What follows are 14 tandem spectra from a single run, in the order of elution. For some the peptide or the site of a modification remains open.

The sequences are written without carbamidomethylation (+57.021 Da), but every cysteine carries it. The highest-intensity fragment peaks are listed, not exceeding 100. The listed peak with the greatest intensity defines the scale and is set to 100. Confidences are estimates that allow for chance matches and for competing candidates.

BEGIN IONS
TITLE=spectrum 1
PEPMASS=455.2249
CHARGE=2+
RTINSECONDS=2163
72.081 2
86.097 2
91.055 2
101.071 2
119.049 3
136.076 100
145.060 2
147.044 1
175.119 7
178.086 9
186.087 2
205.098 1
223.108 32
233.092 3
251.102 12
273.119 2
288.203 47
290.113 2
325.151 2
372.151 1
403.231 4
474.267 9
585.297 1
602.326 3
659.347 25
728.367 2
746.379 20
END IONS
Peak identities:
| m/z | ion |
|---|---|
| 136.076 | immonium Y |
| 288.203 | y2+ |
| 223.108 | a2+ |
| 659.347 | y6+ |
| 746.379 | y7+ |
| 251.102 | b2+ |
| 474.267 | y4+ |
| 175.119 | y1+ |
| 403.231 | y3+ |
| 602.326 | y5+ |
| 233.092 | b2-H2O+ |
| 101.071 | immonium Q |
| 86.097 | immonium L/I |
| 290.113 | b3-H2O+ |
| 186.087 | int. GQ |
| 273.119 | int. SGQ |
| 145.060 | int. SG |
| 728.367 | y7-H2O+ |
| 372.151 | int. GQAD |
| 585.297 | y5-NH3+ |
Rank 1: YSGQADIR
P(correct): 99%

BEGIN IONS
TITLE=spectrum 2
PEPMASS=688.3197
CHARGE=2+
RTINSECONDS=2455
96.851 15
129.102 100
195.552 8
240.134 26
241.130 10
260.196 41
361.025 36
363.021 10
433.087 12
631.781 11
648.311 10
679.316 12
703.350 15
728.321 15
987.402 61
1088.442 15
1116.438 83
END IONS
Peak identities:
| m/z | ion |
|---|---|
| 1116.438 | b10+ |
| 987.402 | b9+ |
| 260.196 | y2+ |
| 728.321 | b6+ |
| 1088.442 | a10+ |
| 679.316 | precursor-H2O++ |
| 648.311 | y6+ |
| 241.130 | b2-NH3+ |
Rank 1: TRPEEDSGDEKL
P(correct): 90%

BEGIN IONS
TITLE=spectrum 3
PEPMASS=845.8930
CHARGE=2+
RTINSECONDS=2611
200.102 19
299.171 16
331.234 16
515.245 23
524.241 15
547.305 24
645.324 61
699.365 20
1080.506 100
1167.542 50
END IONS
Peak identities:
| m/z | ion |
|---|---|
| 1080.506 | y10+ |
| 1167.542 | y11+ |
| 524.241 | b5+ |
Rank 1: EAVSHSPSAFNSQSSR
P(correct): 60%

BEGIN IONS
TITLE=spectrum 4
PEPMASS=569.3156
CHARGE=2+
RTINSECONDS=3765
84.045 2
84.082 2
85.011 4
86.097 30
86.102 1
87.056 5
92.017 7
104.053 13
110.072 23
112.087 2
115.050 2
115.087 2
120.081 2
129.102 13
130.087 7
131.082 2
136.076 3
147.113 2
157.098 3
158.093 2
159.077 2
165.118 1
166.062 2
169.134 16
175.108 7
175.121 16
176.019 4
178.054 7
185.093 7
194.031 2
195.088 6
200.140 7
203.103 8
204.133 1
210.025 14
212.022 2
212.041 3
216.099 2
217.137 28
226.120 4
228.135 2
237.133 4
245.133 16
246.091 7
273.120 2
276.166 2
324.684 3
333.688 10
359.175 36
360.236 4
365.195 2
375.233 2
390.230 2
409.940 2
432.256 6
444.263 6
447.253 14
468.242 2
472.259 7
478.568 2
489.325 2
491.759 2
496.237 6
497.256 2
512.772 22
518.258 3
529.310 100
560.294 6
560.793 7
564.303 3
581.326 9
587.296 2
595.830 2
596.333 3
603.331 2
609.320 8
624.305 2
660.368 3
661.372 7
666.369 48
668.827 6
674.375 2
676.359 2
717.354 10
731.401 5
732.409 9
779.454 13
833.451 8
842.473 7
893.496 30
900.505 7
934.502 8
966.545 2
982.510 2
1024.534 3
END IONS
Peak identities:
| m/z | ion |
|---|---|
| 529.310 | y5+ |
| 666.369 | y6+ |
| 359.175 | b3+ |
| 893.496 | y8+ |
| 86.097 | immonium L/I |
| 217.137 | a2+ |
| 110.072 | immonium H |
| 512.772 | y9++ |
| 175.121 | y1+ |
| 245.133 | b2+ |
| 447.253 | y8++ |
| 779.454 | y7+ |
| 104.053 | immonium M |
| 129.102 | int. GV-CO |
| 333.688 | y6++ |
| 581.326 | a5+ |
| 609.320 | b5+ |
| 246.091 | int. MN |
| 472.259 | b4+ |
| 200.140 | int. NI-CO |
| 432.256 | y4+ |
| 496.237 | int. MNIH |
| 444.263 | a4+ |
| 87.056 | immonium N |
| 324.684 | y6-H2O++ |
| 157.098 | int. GV |
| 1024.534 | y9+ |
| 228.135 | int. NI |
| 112.087 | immonium R-NH3 |
| 158.093 | y1-NH3+ |
| 390.230 | y7++ |
| 276.166 | y2+ |
| 375.233 | y3+ |
| 365.195 | int. NIH |
Rank 1: IMNIHPGVTR
P(correct): 99%

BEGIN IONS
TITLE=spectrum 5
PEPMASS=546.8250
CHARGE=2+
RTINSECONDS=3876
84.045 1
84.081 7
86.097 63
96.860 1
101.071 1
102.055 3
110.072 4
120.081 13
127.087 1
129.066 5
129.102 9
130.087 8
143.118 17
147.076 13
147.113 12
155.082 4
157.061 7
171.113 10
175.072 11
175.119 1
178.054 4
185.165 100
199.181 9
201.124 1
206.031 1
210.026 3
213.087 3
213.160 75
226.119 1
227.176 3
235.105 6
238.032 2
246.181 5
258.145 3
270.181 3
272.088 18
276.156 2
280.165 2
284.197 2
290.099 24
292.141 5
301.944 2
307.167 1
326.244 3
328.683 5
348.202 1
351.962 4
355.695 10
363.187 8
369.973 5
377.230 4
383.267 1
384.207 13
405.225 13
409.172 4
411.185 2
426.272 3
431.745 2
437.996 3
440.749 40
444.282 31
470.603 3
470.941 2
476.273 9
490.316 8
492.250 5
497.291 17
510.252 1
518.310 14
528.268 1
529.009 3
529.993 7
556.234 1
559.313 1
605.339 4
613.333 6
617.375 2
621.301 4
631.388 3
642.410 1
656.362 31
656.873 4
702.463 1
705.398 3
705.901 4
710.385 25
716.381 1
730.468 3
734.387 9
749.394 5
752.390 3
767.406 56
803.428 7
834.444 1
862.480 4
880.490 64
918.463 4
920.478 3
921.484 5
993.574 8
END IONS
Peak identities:
| m/z | ion |
|---|---|
| 185.165 | a2+ |
| 213.160 | b2+ |
| 880.490 | y8+ |
| 86.097 | immonium L/I |
| 767.406 | y7+ |
| 440.749 | y8++ |
| 710.385 | y6+ |
| 143.118 | int. LG-CO |
| 497.291 | y9++ |
| 405.225 | int. LGPH |
| 384.207 | y7++ |
| 147.113 | y1+ |
| 355.695 | y6++ |
| 171.113 | int. LG |
| 199.181 | int. LL-CO |
| 129.102 | y1-H2O+ |
| 476.273 | y4+ |
| 363.187 | y3+ |
| 993.574 | y9+ |
| 130.087 | y1-NH3+ |
| 84.081 | immonium K-NH3 |
| 613.333 | y5+ |
| 292.141 | int. GPH |
| 749.394 | y7-H2O+ |
| 862.480 | y8-H2O+ |
| 110.072 | immonium H |
| 155.082 | int. GP |
| 227.176 | int. LL |
| 102.055 | immonium E |
| 258.145 | y2-H2O+ |
| 326.244 | b3+ |
| 730.468 | b7+ |
| 276.156 | y2+ |
| 431.745 | y8-H2O++ |
| 617.375 | b6+ |
| 284.197 | int. LLG |
| 383.267 | b4+ |
| 84.045 | immonium E-H2O |
| 702.463 | a7+ |
| 307.167 | y5++ |
| 201.124 | int. IS |
| 127.087 | int. GP-CO |
| 348.202 | int. PHI |
Rank 1: VLLGPHISEK
P(correct): 99%
Another precursor seems to contribute: SSDFPDPTVK [z=2] - b2+ 175.072, y2+ 246.181, b3+ 290.099, y4+ 444.282, y5+ 559.313, y6+ 656.362, y7+ 803.428, y8+ 918.463

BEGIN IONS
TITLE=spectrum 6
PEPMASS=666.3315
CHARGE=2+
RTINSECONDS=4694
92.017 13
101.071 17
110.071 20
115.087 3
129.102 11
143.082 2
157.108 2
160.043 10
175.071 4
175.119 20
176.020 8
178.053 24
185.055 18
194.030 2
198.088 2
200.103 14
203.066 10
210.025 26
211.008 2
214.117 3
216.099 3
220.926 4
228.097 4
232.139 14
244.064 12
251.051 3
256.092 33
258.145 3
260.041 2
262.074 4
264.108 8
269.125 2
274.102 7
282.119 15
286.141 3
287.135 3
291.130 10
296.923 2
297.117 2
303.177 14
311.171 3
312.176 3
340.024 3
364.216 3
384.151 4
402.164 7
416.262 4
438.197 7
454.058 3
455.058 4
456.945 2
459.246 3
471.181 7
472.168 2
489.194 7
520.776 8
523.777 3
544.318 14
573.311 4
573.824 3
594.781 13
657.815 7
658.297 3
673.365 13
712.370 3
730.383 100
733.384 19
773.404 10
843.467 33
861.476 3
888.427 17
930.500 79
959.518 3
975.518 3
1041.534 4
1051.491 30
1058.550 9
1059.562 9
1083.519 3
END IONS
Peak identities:
| m/z | ion |
|---|---|
| 730.383 | y7+ |
| 930.500 | y9+ |
| 843.467 | y8+ |
| 256.092 | b3-H2O+ |
| 175.119 | y1+ |
| 185.055 | b2-H2O+ |
| 101.071 | immonium Q |
| 544.318 | y5+ |
| 303.177 | y3+ |
| 200.103 | int. AQ |
| 232.139 | y2+ |
| 673.365 | y6+ |
| 203.066 | b2+ |
| 1059.562 | y10+ isotope |
| 1058.550 | y10+ |
| 520.776 | y10-H2O++ |
| 274.102 | b3+ |
| 657.815 | precursor-NH3++ |
| 489.194 | b5+ |
| 402.164 | b4+ |
| 471.181 | b5-H2O+ |
| 416.262 | y4+ |
| 1041.534 | y10-NH3+ |
| 175.071 | a2+ |
| 384.151 | b4-H2O+ |
| 287.135 | int. SAQ |
| 258.145 | int. SLG |
| 712.370 | y7-H2O+ |
| 216.099 | int. QS |
| 472.168 | b5-NH3+ |
| 269.125 | int. SAQ-H2O |
| 198.088 | int. QS-H2O |
| 157.108 | y1-H2O+ |
Rank 1: DSAQSLGEQLAGR
P(correct): 99%
Another precursor seems to contribute: SGHYDNTVFHR [z=2] - b3+ 282.119, y2+ 312.176, y3+ 459.246, y6+ 773.404, y7+ 888.427, y8+ 1051.491

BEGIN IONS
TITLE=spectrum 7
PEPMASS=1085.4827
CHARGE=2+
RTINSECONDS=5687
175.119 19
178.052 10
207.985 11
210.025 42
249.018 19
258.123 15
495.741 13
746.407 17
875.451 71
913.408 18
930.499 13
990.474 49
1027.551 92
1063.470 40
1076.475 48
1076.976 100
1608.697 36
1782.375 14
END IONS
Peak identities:
| m/z | ion |
|---|---|
| 1076.976 | precursor-NH3++ |
| 875.451 | y6+ |
| 990.474 | y7+ |
| 1076.475 | precursor-H2O++ |
| 175.119 | y1+ |
| 913.408 | y15++ |
| 746.407 | y5+ |
| 258.123 | b2+ |
Rank 1: AWSSICSATTDDEQRWTR
P(correct): 90%

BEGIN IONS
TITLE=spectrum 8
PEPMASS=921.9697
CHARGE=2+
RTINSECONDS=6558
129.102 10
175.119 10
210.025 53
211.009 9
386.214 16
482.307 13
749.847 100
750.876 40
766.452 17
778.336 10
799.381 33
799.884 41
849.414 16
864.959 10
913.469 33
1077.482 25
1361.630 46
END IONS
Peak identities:
| m/z | ion |
|---|---|
| 749.847 | b13++ |
| 1361.630 | b12+ |
| 799.884 | b14++ isotope |
| 799.381 | b14++ |
| 1077.482 | b9+ |
| 766.452 | y7+ |
| 482.307 | y4+ |
| 778.336 | b6+ |
| 129.102 | y1-H2O+ |
Rank 1: IDDYRDALDNGLHVVK
P(correct): 90%

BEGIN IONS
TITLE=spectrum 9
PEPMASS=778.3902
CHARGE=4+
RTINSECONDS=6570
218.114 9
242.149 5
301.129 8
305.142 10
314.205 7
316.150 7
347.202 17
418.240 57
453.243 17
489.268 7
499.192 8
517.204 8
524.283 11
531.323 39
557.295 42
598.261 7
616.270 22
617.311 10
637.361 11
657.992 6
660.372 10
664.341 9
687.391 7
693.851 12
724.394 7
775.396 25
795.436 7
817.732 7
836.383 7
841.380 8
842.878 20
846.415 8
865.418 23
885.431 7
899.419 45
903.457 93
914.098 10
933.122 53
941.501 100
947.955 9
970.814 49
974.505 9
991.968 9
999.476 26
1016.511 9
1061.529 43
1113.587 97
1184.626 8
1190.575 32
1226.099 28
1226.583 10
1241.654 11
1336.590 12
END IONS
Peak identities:
| m/z | ion |
|---|---|
| 1113.587 | y11+ |
| 903.457 | y9+ |
| 418.240 | y4+ |
| 933.122 | y27+++ |
| 970.814 | y28+++ |
| 557.295 | y11++ |
| 531.323 | y5+ |
| 1226.099 | b24++ |
| 999.476 | b19++ |
| 775.396 | y7+ |
| 347.202 | y3+ |
| 1241.654 | y13+ |
| 914.098 | y26+++ |
| 660.372 | y6+ |
| 1184.626 | y12+ |
| 846.415 | y8+ |
| 885.431 | y9-H2O+ |
| 314.205 | b3+ |
| 817.732 | b24+++ |
| 242.149 | int. LGA |
Rank 1: TVIGFGSPNKQGKEECHGAPLGADEIAATR
P(correct): 90%

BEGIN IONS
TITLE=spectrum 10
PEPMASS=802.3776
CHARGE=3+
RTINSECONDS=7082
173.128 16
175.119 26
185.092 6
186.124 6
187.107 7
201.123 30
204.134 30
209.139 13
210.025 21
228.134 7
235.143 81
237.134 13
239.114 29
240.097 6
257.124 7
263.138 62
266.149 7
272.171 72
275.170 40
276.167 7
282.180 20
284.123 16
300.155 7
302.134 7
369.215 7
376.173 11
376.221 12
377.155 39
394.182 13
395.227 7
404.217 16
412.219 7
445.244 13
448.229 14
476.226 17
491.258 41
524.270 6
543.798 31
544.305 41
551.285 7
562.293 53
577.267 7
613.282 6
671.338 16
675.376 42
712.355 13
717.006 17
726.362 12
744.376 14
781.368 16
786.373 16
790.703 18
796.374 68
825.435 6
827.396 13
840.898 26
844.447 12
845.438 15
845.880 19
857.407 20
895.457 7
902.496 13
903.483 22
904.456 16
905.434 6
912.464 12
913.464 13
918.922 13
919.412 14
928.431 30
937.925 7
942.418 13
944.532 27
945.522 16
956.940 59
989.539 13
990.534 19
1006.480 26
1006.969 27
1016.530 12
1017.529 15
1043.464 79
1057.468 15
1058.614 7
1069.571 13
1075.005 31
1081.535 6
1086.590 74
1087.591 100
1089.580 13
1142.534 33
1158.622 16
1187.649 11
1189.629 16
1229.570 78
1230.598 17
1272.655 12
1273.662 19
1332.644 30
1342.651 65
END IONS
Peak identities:
| m/z | ion |
|---|---|
| 796.374 | precursor-H2O+++ |
| 956.940 | y17++ |
| 275.170 | y3+ |
| 377.155 | b3-NH3+ |
| 1075.005 | y19++ |
| 204.134 | y2+ |
| 239.114 | b2-H2O+ |
| 840.898 | y15++ |
| 1006.480 | y18++ |
| 845.880 | b15-NH3++ |
| 476.226 | b4-NH3+ |
| 717.006 | y19+++ |
| 404.217 | y4+ |
| 781.368 | b14-NH3++ |
| 919.412 | b16-NH3++ |
| 394.182 | b3+ |
| 918.922 | b16-H2O++ |
| 942.418 | y8+ |
| 827.396 | y7+ |
| 376.173 | b3-H2O+ |
| 187.107 | y2-NH3+ |
| 300.155 | int. DAL |
| 577.267 | b5-NH3+ |
| 551.285 | y5+ |
| 257.124 | b2+ |
| 240.097 | b2-NH3+ |
| 186.124 | y2-H2O+ |
Rank 1: QQHVTMPARDALDDEFFEAGK
P(correct): 99%

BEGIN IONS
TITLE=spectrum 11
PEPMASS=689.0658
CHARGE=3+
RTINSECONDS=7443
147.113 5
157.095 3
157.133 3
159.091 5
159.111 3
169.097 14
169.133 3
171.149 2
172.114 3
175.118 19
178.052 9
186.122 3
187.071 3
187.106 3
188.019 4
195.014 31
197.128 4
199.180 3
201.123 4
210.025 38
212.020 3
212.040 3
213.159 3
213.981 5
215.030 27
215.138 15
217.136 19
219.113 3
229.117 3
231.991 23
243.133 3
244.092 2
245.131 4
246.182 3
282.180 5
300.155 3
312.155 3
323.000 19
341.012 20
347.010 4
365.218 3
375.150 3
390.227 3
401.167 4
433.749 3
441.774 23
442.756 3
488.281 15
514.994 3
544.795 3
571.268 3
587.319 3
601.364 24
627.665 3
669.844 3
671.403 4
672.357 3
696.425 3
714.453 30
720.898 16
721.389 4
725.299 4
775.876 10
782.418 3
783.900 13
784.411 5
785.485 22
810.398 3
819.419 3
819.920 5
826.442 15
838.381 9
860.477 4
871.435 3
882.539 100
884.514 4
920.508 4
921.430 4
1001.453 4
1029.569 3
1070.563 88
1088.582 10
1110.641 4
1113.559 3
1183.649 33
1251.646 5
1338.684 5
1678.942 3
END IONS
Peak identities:
| m/z | ion |
|---|---|
| 882.539 | y8+ |
| 1070.563 | b10+ |
| 1183.649 | b11+ |
| 714.453 | y6+ |
| 601.364 | y5+ |
| 441.774 | y8++ |
| 785.485 | y7+ |
| 217.136 | a2+ |
| 175.118 | y1+ |
| 488.281 | y4+ |
| 215.138 | int. IE-CO |
| 169.097 | int. PA |
| 282.180 | int. LPA |
| 197.128 | int. PV |
| 245.131 | b2+ |
| 1110.641 | y10+ |
| 201.123 | int. VT |
| 213.159 | int. IV |
| 229.117 | int. DL |
| 442.756 | b8++ |
| 187.071 | int. AD |
| 696.425 | b6+ |
| 243.133 | int. IE |
| 571.268 | int. PVTSAD |
| 169.133 | int. PV-CO |
| 300.155 | int. ADL |
| 433.749 | b8-H2O++ |
| 375.150 | int. TSAD |
Rank 1: MIVRPVTSADLPALIELAR
P(correct): 99%

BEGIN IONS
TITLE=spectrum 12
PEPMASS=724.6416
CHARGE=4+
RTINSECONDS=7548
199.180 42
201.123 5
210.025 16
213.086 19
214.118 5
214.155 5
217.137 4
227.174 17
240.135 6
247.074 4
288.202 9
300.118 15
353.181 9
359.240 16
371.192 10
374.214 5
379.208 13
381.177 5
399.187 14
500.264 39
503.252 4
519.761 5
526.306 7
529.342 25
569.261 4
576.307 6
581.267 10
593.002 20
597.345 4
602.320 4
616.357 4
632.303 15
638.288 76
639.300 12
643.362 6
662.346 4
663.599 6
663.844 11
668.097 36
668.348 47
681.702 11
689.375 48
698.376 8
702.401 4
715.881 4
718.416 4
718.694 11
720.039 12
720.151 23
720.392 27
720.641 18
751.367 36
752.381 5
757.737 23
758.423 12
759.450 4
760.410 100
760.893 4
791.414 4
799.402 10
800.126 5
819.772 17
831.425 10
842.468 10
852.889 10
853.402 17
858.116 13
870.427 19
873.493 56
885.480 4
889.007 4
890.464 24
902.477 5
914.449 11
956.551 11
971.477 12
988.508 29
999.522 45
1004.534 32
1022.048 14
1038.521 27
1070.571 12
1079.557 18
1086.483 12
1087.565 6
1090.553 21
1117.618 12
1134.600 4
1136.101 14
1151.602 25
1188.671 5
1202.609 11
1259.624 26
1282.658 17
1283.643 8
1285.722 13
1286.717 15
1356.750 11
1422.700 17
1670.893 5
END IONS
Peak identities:
| m/z | ion |
|---|---|
| 760.410 | y6+ |
| 668.348 | y25++++ isotope |
| 999.522 | y9+ |
| 199.180 | a2+ |
| 500.264 | y9++ |
| 668.097 | y25++++ |
| 720.392 | precursor-NH3++++ |
| 890.464 | y25+++ |
| 720.151 | precursor-H2O++++ |
| 757.737 | y21+++ |
| 720.641 | precursor-NH3++++ isotope |
| 1079.557 | y20++ |
| 819.772 | y23+++ |
| 227.174 | b2+ |
| 632.303 | y5+ |
| 300.118 | int. PDS |
| 1136.101 | y21++ |
| 399.187 | int. PDSV |
| 1022.048 | y19++ |
| 858.116 | y24+++ |
| 720.039 | y20+++ |
| 1070.571 | y10+ |
| 663.844 | b12-H2O++ |
| 681.702 | y19+++ |
| 831.425 | y7+ |
| 240.135 | int. AAP |
| 374.214 | y3+ |
| 902.477 | y8+ |
| 662.346 | y13-H2O++ |
| 503.252 | y4+ |
Rank 1: LLPDSVIDGMFRPIVTAAPAAKEEQRA
P(correct): 99%

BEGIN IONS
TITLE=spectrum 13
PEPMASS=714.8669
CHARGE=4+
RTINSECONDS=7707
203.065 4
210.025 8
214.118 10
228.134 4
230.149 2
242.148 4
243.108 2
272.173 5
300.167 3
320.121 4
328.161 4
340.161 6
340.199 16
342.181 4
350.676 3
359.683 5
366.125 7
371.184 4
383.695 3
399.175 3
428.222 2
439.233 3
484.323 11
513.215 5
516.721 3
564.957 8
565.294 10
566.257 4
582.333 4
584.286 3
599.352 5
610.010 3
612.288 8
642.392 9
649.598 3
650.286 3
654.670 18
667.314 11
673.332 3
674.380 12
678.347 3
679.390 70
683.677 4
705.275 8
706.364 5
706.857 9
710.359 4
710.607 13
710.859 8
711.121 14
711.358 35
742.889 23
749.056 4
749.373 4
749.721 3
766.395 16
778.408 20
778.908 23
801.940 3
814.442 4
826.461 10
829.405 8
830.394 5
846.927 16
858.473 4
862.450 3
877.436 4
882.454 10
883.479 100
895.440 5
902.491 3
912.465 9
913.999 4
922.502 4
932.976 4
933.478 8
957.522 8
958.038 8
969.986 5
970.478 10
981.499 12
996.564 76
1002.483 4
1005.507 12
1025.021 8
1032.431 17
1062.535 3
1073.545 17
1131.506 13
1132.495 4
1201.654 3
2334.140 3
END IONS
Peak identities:
| m/z | ion |
|---|---|
| 711.358 | b7+ |
| 742.889 | y13++ |
| 778.908 | y14++ isotope |
| 778.408 | y14++ |
| 654.670 | y18+++ |
| 1073.545 | y20++ |
| 846.927 | y15++ |
| 710.607 | precursor-NH3++++ |
| 981.499 | y18++ |
| 1005.507 | b20-H2O++ |
| 484.323 | y4+ |
| 882.454 | y16++ |
| 565.294 | y15+++ isotope |
| 612.288 | b6+ |
| 564.957 | y15+++ |
| 933.478 | y17++ isotope |
| 1025.021 | y19++ |
| 710.859 | precursor-NH3++++ isotope |
| 829.405 | y7+ |
| 895.440 | b9+ |
| 513.215 | b5+ |
| 272.173 | y2+ |
| 599.352 | y5+ |
| 582.333 | y5-NH3+ |
| 932.976 | y17++ |
| 242.148 | int. AGL |
| 710.359 | precursor-H2O++++ |
| 371.184 | a4+ |
| 877.436 | b9-H2O+ |
| 749.056 | y21+++ |
| 683.677 | y19+++ |
| 399.175 | b4+ |
Rank 1: FGGHNVVPSPTAHAGLESLRDDDLVPR
P(correct): 99%

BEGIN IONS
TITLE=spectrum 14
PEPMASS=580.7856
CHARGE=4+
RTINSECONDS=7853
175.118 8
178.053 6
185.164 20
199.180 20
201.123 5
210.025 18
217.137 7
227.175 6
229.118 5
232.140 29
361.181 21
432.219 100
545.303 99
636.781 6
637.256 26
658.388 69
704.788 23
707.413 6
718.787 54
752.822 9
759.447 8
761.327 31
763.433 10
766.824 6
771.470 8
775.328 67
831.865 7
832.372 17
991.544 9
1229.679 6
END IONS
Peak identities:
| m/z | ion |
|---|---|
| 432.219 | y4+ |
| 545.303 | y5+ |
| 658.388 | y6+ |
| 775.328 | b14++ |
| 718.787 | b13++ |
| 232.140 | y2+ |
| 637.256 | b12++ |
| 361.181 | y3+ |
| 199.180 | int. LI-CO |
| 771.470 | y7+ |
| 175.118 | y1+ |
| 831.865 | b15++ |
| 227.175 | int. LI |
Rank 1: TGKDGFDAHNDDYLILLAEGR
P(correct): 90%

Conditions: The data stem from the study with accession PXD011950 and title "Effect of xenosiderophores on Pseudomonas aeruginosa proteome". Biological source: Pseudomonas aeruginosa PAO1. Sample details: strain: PAO1; material: cell lysate; medium: iron-starvation medium. Proteins were subjected to digestion with trypsin. Note that the instrument was Q Exactive.